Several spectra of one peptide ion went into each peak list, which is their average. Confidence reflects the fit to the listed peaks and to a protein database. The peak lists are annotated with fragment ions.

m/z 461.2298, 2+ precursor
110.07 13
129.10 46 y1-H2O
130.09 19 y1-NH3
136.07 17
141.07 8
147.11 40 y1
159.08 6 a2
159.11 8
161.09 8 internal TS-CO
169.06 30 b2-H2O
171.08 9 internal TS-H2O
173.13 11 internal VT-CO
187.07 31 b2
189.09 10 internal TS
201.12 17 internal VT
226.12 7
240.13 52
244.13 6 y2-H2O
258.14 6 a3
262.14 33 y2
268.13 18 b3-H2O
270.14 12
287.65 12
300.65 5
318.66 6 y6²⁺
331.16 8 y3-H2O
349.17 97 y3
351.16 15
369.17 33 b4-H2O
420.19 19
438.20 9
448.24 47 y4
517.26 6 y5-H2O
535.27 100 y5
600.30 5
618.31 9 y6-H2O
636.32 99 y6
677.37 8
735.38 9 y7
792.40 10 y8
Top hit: EGVTSVSDK (99%)
Molecular formula: C37H64N10O17; Theoretical neutral mass: 920.4451 Da; Share of listed intensity explained: 79%; Cleavages seen: 8 of 8; From protein: Osmotically-inducible protein Y (osmY, P0AFH8); Location: 110-118; Species: Escherichia coli; Residues whose order the peaks leave open: none

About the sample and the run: This sample is of Escherichia coli origin. Fragmentation mode: HCD.